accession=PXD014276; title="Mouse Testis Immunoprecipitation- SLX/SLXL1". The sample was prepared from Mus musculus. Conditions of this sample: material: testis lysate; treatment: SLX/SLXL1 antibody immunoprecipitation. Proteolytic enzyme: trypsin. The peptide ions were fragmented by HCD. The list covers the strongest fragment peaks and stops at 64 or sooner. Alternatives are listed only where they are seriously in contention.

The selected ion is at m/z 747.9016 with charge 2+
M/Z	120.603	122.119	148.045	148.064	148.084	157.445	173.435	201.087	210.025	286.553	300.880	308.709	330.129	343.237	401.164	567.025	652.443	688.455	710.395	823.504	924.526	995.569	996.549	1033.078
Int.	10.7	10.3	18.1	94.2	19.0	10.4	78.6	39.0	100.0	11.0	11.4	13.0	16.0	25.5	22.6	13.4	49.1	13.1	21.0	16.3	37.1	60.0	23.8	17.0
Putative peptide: AEEAVATLQAHQVK
Certainty: 0.90
Modified residues: none
Chemical formula: C64H107N19O22
Theoretical neutral mass: 1493.7838 Da
Precursor mass error: +3.2 ppm
Intensity explained: 27%
Cleavages seen: 6 of 13
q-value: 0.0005
Residues whose order the peaks leave open: A1-E2, T7-L8, Q9-K14
Annotation: b2 at 201.087, b3 at 330.129, b4 at 401.164, y6 at 710.395, y8 at 924.526, y9 at 995.569